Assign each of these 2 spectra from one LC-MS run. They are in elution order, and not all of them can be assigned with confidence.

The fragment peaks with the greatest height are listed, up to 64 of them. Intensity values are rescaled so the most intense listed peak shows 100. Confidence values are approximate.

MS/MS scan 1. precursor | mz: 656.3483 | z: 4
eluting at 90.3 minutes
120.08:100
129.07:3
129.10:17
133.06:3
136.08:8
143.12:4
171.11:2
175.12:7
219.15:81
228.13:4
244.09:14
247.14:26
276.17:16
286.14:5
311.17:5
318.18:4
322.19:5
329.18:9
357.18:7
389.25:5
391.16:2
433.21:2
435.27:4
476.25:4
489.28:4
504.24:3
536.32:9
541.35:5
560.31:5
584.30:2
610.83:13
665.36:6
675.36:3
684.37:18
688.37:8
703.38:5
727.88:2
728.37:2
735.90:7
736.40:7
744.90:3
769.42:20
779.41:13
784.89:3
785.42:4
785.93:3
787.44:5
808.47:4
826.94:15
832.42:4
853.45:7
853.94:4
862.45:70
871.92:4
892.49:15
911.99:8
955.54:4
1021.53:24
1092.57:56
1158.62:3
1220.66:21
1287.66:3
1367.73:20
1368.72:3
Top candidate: IAHIPLYFVNAQFPRFS(+79.97)PVLGR
ID confidence: medium, 80%
Neutral mass: 2621.364 Da
Peaks accounted for:
120.08  imm. F
136.08  imm. Y
175.12  y1
322.19  b3
435.27  b4
541.35  y5
675.36  b12-H2O²⁺
684.37  b12²⁺
727.88  y12²⁺
735.90  y13-H3PO4²⁺
736.40  y13-H3PO4²⁺ iso1
784.89  y13²⁺
808.47  b7
955.54  b8
1367.73  b12

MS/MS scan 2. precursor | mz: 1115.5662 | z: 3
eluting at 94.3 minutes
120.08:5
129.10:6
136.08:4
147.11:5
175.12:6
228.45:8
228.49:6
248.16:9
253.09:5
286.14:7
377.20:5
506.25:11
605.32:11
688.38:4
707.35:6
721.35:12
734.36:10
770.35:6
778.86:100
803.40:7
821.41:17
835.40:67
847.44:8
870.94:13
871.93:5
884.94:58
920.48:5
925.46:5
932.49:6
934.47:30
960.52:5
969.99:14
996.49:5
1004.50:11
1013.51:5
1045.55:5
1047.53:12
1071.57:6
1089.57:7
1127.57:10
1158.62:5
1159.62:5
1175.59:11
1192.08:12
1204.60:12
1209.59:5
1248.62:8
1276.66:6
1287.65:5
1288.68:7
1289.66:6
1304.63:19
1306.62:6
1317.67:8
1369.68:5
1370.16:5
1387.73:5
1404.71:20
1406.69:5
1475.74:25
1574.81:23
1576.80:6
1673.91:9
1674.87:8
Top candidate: AVSRYPEMLQEHDLVVASLDELLEVEETK at M+2
ID confidence: high, 99%
Modifications: none; Chemical formula: C146H236N36O51S; Intensity explained: 77%; Neutral mass: 3343.677 Da (M+2 peak)
Peaks accounted for:
129.10  y1-H2O
136.08  imm. Y
147.11  y1
248.16  y2
253.09  HD internal
377.20  y3
506.25  y4
605.32  y5
721.35  b12²⁺
734.36  y6
770.35  b13-NH3²⁺
778.86  b13²⁺
803.40  b7
835.40  b14²⁺
847.44  y7
884.94  b15²⁺
925.46  b16-H2O²⁺
934.47  b16²⁺
960.52  y8
969.99  b17²⁺
1004.50  b18-H2O²⁺
1013.51  b18²⁺
1047.53  b9
1071.57  y9-H2O
1089.57  y9
1127.57  b20²⁺
1175.59  b10
1192.08  b21²⁺
1204.60  y10
1248.62  b22²⁺
1304.63  b11
1317.67  y11
1369.68  b24²⁺
1404.71  y12
1475.74  y13
1574.81  y14
1673.91  y15

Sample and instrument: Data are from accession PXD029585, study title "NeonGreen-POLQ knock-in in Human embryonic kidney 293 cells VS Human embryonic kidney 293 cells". The sample is from Homo sapiens. The enzyme used for digestion was trypsin. Fragmentation: HCD; instrument: Orbitrap Exploris 480.